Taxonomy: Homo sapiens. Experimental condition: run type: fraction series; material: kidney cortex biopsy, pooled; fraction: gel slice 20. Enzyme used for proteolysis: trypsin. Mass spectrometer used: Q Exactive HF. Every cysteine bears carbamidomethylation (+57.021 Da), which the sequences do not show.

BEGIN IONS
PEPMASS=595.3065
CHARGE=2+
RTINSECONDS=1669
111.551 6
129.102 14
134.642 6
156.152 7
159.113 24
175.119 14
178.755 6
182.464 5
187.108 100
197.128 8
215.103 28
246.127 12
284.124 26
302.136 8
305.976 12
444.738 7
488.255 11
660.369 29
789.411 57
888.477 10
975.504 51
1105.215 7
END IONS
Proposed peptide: DVSVEEEKVR [secure, 99%]
Modified residues: none
Chemical formula: C49H84N14O20
Calculated mass: 1188.5986 Da
Share of listed intensity explained: 76%
Cleavages seen: 5 of 9
Measured neutral mass: 1188.598 Da
Ion assignments: 175.119 y(1); 187.108 a(2); 215.103 b(2); 284.124 b(3)-H2O; 302.136 b(3); 444.738 y(7)++; 488.255 y(8)++; 660.369 y(5); 789.411 y(6); 888.477 y(7); 975.504 y(8)